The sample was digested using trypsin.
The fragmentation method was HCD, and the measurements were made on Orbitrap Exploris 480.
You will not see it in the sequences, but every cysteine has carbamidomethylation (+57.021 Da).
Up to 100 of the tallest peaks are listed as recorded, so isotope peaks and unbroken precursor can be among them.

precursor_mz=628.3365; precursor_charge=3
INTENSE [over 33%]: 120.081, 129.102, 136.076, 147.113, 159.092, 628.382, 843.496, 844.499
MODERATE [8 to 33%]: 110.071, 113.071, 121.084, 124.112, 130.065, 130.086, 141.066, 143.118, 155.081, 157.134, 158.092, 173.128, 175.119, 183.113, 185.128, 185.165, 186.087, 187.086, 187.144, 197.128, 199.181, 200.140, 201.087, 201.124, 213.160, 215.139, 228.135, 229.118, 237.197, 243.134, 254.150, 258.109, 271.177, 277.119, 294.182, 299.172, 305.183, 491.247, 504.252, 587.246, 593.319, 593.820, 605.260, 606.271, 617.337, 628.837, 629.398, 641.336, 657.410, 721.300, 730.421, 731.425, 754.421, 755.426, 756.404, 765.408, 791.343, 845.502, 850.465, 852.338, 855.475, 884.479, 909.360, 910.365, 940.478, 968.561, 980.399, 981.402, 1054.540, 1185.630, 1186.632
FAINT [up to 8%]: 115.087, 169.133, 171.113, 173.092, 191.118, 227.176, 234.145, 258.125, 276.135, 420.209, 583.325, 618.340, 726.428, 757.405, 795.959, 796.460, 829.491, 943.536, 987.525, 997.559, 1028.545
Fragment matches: 110.071 H immonium, 129.102 y1-H2O, 130.086 y1-NH3, 147.113 y1, 187.144 y3++, 201.124 a2, 229.118 b2, 756.404 y6, 757.405 y6 M+1, 855.475 y7, 968.561 y8
Rank 1: EVASTLNEALVMDHLLK
Conf.: 85%
Mass error: +0.4 ppm | Explained intensity: 14% | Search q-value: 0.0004 | Termini: one end was not made by the enzyme